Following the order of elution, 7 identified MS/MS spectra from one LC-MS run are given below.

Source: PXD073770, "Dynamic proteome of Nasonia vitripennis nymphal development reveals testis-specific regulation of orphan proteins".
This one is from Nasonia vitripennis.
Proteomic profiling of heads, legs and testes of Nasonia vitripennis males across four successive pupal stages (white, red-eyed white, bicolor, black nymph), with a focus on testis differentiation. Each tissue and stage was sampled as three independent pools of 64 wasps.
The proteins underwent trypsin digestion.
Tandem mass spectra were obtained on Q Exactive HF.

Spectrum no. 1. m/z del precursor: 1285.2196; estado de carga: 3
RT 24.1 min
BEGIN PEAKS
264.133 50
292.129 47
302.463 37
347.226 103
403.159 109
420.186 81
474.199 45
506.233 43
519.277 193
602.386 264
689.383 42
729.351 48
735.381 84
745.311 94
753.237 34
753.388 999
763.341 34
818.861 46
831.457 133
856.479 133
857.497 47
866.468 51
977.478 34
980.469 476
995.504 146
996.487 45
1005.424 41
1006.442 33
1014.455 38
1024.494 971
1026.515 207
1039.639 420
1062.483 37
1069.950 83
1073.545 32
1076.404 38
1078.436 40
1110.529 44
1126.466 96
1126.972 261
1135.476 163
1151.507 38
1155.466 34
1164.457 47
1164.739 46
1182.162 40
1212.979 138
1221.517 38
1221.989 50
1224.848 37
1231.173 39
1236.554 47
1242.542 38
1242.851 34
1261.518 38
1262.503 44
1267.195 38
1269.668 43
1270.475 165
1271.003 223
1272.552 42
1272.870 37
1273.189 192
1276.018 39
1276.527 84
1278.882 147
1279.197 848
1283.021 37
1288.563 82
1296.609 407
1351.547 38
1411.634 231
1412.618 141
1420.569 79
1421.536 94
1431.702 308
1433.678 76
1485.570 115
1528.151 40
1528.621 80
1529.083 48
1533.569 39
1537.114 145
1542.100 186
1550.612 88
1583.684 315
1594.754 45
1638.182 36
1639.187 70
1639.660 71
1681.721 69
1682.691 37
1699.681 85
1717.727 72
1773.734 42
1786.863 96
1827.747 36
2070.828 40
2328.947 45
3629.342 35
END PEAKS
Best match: QYQASTTPHHHHVEENEEDGDDGEDEIPHGDVTK via the M+1 peak (near certain, 99%)
PTMs: none
Molecular formula: C159H230N48O65
Theoretical neutral mass: 3851.6168 Da
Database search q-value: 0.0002
Peaks accounted for:
753.39: y(7)+
1279.20: precursor-NH3+++
1296.61: y(12)+
1583.68: y(15)+
1126.97: b(19)-NH3++
1411.63: y(13)+
519.28: y(5)+
1542.10: b(27)-NH3++
1135.48: b(19)++
1278.88: precursor-H2O+++
995.50: y(9)+
1537.11: y(27)++
1212.98: b(21)-NH3++
1485.57: b(26)-NH3++
403.16: b(3)-NH3+
347.23: y(3)+
1126.47: b(19)-H2O++
1550.61: b(27)++
735.38: y(7)-H2O+
1288.56: b(11)+
420.19: b(3)+
1528.62: y(27)-NH3++
1420.57: b(25)-H2O++
1681.72: y(30)++
866.47: y(8)+
264.13: a(2)+
292.13: b(2)+
818.86: b(14)-NH3++
2328.95: y(21)+
474.20: b(4)-NH3+
1110.53: y(10)+
506.23: internal PHGDV
2070.83: y(19)+
1528.15: y(27)-H2O++
1151.51: b(10)+
1351.55: y(24)++
1014.46: b(9)+
1221.52: b(21)++
1283.02: y(23)++
1638.18: y(29)++
1827.75: y(17)+
763.34: b(7)-NH3+
1155.47: b(20)-NH3++

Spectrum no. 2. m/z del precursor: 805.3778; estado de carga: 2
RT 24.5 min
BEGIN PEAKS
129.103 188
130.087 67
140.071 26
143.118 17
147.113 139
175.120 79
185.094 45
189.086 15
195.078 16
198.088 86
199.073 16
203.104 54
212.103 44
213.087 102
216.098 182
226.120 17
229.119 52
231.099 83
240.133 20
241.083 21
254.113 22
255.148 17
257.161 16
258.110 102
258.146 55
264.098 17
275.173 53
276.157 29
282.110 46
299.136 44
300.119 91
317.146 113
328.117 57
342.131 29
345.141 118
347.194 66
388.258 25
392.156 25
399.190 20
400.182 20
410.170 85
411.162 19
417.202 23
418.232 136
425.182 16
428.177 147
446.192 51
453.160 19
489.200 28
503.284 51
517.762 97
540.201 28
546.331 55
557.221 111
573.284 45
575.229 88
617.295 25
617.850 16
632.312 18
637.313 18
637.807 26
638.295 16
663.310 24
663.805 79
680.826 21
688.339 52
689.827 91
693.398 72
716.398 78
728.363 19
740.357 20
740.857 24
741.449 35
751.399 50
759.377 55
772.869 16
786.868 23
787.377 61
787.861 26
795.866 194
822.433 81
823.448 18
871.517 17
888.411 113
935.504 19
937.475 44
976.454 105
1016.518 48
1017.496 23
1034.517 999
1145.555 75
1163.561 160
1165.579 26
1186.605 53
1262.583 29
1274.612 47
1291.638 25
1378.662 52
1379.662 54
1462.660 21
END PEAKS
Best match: ETSQEPDEFKAAEK via the M+1 peak (near certain, 99%)
PTMs: none
Molecular formula: C68H105N17O28
Theoretical neutral mass: 1607.7315 Da
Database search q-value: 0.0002
Peaks accounted for:
1034.52: y(9)+
795.87: precursor-H2O++
129.10: y(1)-H2O+
216.10: internal SQ
1163.56: y(10)+
428.18: b(4)-H2O+
147.11: y(1)+
418.23: y(4)+
345.14: internal SQE
317.15: internal TSQ
557.22: b(5)-H2O+
213.09: b(2)-H2O+
258.11: internal QE
517.76: y(9)++
300.12: b(3)-H2O+
689.83: y(12)++
575.23: b(5)+
198.09: internal SQ-H2O
231.10: b(2)+
822.43: y(7)+
1145.56: y(10)-H2O+
693.40: y(6)+
130.09: y(1)-NH3+
347.19: y(3)+
546.33: y(5)+
258.15: y(2)-H2O+
1379.66: y(12)+ 13C
203.10: a(2)+
1378.66: y(12)+
446.19: b(4)+
1016.52: y(9)-H2O+
1274.61: y(11)-NH3+
573.28: y(10)-H2O++
299.14: internal TSQ-H2O
937.48: y(8)+
342.13: internal EPD
276.16: y(2)+
489.20: internal PDEF
637.81: y(11)-NH3++
1291.64: y(11)+
617.30: internal PDEFK
740.86: y(13)++ 13C
1017.50: y(9)-NH3+
1462.66: b(13)+
680.83: y(12)-H2O++
740.36: y(13)++
637.31: y(11)-H2O++
189.09: internal TS

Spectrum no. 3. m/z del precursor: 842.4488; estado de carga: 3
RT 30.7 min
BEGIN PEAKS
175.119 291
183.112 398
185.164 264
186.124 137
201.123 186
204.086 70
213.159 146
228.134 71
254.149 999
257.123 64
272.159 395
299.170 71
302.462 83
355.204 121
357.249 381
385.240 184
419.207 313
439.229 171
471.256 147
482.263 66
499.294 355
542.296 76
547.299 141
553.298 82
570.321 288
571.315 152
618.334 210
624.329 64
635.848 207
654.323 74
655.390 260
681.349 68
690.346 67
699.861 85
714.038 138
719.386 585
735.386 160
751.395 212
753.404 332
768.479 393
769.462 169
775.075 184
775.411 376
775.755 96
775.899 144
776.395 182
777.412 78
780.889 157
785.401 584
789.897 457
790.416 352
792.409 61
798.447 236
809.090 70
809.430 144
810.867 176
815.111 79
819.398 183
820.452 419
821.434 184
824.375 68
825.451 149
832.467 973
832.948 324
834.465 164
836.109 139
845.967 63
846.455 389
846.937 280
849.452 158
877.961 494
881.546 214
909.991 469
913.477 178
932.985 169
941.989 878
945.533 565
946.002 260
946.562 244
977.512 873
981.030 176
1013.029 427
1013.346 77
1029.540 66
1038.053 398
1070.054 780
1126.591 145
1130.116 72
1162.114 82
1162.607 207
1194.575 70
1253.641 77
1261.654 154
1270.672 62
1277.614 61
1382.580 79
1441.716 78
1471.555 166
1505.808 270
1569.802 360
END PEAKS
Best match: VTAINAAGAGKPSDTSHIITAKPM(+15.99)R via the M+2 peak (near certain, 98%)
PTMs: oxidation on M24
Molecular formula: C107H183N33O35S
Theoretical neutral mass: 2522.3275 Da
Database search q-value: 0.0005
Peaks accounted for:
254.15: b(3)-H2O+
832.47: y(7)+
941.99: y(18)++
977.51: y(19)++
1070.05: y(21)++
719.39: y(6)+
785.40: y(14)++
877.96: y(16)++
909.99: y(18)-CH4SO++
789.90: b(17)++
1013.03: y(20)++
820.45: precursor-CH4SO+++
1038.05: y(21)-CH4SO++
183.11: b(2)-H2O+
272.16: b(3)+
357.25: a(4)+
775.41: y(23)+++ 13C
1569.80: y(14)+
499.29: b(5)+
753.40: y(14)-CH4SO++
419.21: y(3)+
175.12: y(1)+
570.32: b(6)+
1505.81: y(14)-CH4SO+
655.39: y(6)-CH4SO+
751.40: b(9)-H2O+
618.33: y(5)+
1162.61: y(23)++ 13C
635.85: y(11)++
201.12: b(2)+
385.24: b(4)+
775.08: y(23)+++
776.40: y(14)-H2O++
913.48: y(17)++
981.03: y(20)-CH4SO++
439.23: internal TSHI
932.99: y(18)-H2O++
849.45: y(15)++
780.89: b(17)-H2O++
1126.59: y(22)++
547.30: y(4)+
836.11: precursor-NH3+++
186.12: internal GK
1162.11: y(23)++
553.30: b(6)-NH3+
1441.72: b(16)+
1253.64: b(14)+
1130.12: y(23)-CH4SO++
228.13: internal IN
299.17: internal AIN
681.35: b(8)-NH3+
482.26: b(5)-NH3+
257.12: internal NAA
624.33: b(7)-NH3+
845.97: y(16)-CH4SO++
1270.67: y(11)+

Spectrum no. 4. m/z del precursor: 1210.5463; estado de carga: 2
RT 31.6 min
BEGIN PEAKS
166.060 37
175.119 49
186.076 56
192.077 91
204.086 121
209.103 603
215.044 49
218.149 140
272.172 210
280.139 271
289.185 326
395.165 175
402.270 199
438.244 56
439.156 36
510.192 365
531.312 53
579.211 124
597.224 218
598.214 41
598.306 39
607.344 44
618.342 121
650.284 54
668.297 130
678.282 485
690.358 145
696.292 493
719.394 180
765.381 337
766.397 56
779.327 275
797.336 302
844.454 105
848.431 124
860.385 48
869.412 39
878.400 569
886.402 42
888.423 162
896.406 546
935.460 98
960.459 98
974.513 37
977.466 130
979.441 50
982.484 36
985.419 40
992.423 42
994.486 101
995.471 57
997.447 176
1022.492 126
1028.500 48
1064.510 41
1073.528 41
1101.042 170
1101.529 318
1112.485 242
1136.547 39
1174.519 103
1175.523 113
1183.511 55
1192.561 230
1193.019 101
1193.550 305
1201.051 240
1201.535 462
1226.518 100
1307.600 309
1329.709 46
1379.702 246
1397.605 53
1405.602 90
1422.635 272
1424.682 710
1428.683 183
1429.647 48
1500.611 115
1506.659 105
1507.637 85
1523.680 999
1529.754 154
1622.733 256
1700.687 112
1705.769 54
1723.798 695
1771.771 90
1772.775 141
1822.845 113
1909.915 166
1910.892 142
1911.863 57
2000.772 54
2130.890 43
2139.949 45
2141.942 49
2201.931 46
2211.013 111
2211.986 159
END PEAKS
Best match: AHADDSVTVTDNGNSSETSEIAAK via the M+1 peak (near certain, 99%)
PTMs: none
Molecular formula: C96H155N29O44
Theoretical neutral mass: 2418.0783 Da
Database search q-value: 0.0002
Peaks accounted for:
1523.68: y(15)+
1723.80: y(17)+
209.10: b(2)+
878.40: b(9)-H2O+
896.41: b(9)+
696.29: b(7)+
678.28: b(7)-H2O+
1201.54: precursor-NH3++
510.19: b(5)+
289.19: y(3)+
1307.60: y(13)+
1193.55: y(12)+
797.34: b(8)+
779.33: b(8)-H2O+
1422.64: y(14)+
280.14: b(3)+
1622.73: y(16)+
1112.49: b(11)+
1201.05: precursor-H2O++
597.22: b(6)+
402.27: y(4)+
719.39: y(7)+
997.45: b(10)+
395.17: b(4)+
1909.92: y(19)+
218.15: y(2)+
668.30: a(7)+
1022.49: y(10)+
848.43: y(8)+
579.21: b(6)-H2O+
618.34: y(6)+
1822.85: y(18)+
1700.69: b(17)+
2211.01: y(22)+
1506.66: y(15)-NH3+
1174.52: y(23)++
1226.52: b(12)+
935.46: y(9)+
1405.60: y(14)-NH3+
2000.77: b(20)-NH3+
1705.77: y(17)-H2O+
1397.61: b(14)+
531.31: y(5)+
979.44: b(10)-H2O+
2201.93: b(22)+
2139.95: y(21)+
2130.89: b(21)+
1136.55: y(11)+
439.16: internal HADD

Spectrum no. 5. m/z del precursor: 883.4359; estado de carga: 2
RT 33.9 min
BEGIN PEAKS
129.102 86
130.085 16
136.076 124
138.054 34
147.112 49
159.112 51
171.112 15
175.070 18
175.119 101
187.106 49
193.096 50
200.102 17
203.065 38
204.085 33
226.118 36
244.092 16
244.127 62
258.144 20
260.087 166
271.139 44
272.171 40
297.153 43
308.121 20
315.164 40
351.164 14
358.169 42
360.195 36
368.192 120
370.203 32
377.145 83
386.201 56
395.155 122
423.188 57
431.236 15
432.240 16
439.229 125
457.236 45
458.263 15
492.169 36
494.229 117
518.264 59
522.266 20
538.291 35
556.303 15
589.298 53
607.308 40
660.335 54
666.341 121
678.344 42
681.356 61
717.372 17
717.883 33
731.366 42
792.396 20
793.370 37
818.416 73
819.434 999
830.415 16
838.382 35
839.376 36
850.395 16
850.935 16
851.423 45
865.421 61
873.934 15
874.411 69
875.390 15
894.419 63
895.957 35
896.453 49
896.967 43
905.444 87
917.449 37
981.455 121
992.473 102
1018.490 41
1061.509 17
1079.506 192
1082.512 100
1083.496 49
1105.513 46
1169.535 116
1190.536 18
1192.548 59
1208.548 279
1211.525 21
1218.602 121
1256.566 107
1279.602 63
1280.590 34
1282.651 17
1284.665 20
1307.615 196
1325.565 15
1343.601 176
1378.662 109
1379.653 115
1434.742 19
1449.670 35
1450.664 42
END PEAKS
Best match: SVGAAAVESSSSAAASAGGAR via the M+2 peak (near certain, 99%)
PTMs: none
Molecular formula: C69H118N24O30
Theoretical neutral mass: 1762.8446 Da
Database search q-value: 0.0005
Peaks accounted for:
1208.55: y(14)+
1307.62: y(15)+
1079.51: y(13)+
439.23: b(6)-H2O+
368.19: b(5)-H2O+
1378.66: y(16)+
992.47: y(12)+
175.12: y(1)+
905.44: y(11)+
818.42: y(10)+
244.13: b(3)+
518.26: y(6)+
386.20: b(5)+
660.34: y(8)+
589.30: y(7)+
159.11: a(2)+
187.11: b(2)+
457.24: b(6)+
271.14: internal GAAA
297.15: b(4)-H2O+
731.37: y(9)+
1450.66: y(17)+ 13C
315.16: b(4)+
360.20: y(4)+
226.12: b(3)-H2O+
1449.67: y(17)+
538.29: b(7)-H2O+
1190.54: y(14)-H2O+
1061.51: y(13)-H2O+
200.10: internal GAA
830.42: y(20)-NH3++
873.93: precursor-NH3++
431.24: y(5)+
556.30: b(7)+

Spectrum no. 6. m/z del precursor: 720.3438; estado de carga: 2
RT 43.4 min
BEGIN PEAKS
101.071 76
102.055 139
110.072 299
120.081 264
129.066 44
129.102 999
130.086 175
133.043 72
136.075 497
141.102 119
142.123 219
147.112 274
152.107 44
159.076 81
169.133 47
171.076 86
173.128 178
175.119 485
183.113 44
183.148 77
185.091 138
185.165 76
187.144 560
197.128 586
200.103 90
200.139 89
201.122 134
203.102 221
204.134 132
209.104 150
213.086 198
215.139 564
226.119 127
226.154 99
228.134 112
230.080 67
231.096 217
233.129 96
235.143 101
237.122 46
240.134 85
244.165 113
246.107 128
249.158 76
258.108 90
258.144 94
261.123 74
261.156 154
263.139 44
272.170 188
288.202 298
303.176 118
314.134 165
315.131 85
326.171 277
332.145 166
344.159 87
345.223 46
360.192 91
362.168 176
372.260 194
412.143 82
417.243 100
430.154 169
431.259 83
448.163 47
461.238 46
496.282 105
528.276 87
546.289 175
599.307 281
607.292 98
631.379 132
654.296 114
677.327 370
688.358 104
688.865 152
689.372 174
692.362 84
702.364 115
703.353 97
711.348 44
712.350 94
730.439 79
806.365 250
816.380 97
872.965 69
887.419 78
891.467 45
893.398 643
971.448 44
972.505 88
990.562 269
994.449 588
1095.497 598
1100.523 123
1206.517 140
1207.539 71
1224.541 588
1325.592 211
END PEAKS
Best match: ITETTSEMEELR via the M+1 peak (near certain, 99%)
PTMs: none
Molecular formula: C58H99N15O25S
Theoretical neutral mass: 1437.6657 Da
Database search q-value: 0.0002
Peaks accounted for:
893.40: b(8)+
1095.50: y(9)+
1224.54: y(10)+
994.45: y(8)+
197.13: b(2)-H2O+
215.14: b(2)+
187.14: a(2)+
175.12: y(1)+
677.33: y(5)+
288.20: y(2)+
326.17: b(3)-H2O+
806.37: y(6)+
1325.59: y(11)+
546.29: y(4)+
332.15: internal TET
314.13: internal TET-H2O
1206.52: y(10)-H2O+
102.06: imm E
654.30: y(11)-H2O++
417.24: y(3)+
528.28: y(4)-H2O+

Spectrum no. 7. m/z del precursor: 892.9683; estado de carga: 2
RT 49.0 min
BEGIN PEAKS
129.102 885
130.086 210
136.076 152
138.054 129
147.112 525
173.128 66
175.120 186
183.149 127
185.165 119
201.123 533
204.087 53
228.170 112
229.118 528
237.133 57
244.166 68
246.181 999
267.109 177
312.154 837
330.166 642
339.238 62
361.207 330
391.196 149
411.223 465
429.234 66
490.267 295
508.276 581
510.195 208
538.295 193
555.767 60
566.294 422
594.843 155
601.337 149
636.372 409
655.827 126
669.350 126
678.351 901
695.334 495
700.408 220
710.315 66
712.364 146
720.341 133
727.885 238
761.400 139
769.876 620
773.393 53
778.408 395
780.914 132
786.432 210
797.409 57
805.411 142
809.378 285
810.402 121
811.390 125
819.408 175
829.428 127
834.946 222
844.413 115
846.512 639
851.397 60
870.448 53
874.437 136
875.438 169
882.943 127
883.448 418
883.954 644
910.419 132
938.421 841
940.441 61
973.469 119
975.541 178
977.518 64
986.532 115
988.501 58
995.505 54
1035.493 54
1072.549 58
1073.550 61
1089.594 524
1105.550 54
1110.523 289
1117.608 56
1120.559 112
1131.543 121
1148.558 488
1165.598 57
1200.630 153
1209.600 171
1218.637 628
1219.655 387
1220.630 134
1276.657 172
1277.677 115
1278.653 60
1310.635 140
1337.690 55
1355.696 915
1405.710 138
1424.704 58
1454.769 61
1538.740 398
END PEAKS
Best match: DITVHENEPIKFDVK via the M+1 peak (near certain, 99%)
PTMs: none
Molecular formula: C80H126N20O26
Theoretical neutral mass: 1782.9152 Da
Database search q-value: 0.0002
Peaks accounted for:
246.18: y(2)+
1355.70: y(11)+
678.35: y(11)++
129.10: y(1)-H2O+
938.42: b(8)+
312.15: b(3)-H2O+
883.95: precursor-NH3++
330.17: b(3)+
846.51: y(7)+
1218.64: y(10)+
769.88: b(13)++
508.28: y(4)+
201.12: a(2)+
229.12: b(2)+
147.11: y(1)+
1089.59: y(9)+
695.33: b(6)+
1148.56: b(10)+
411.22: b(4)-H2O+
566.29: b(5)+
636.37: y(5)+
1538.74: b(13)+
778.41: y(13)++
361.21: y(3)+
490.27: y(4)-H2O+
809.38: b(7)+
727.89: y(12)++
834.95: y(14)++
130.09: y(1)-NH3+
510.20: internal HENE
538.30: a(5)+
267.11: internal HE
819.41: b(14)++
1276.66: b(11)+
1200.63: y(10)-H2O+
391.20: internal KFD
601.34: internal PIKFD
712.36: b(12)++
1405.71: b(12)-H2O+
669.35: y(11)-H2O++
810.40: b(14)-H2O++
228.17: y(2)-H2O+
1120.56: a(10)+
429.23: b(4)+
339.24: internal PIK
1454.77: y(12)+
237.13: internal VH
1337.69: y(11)-H2O+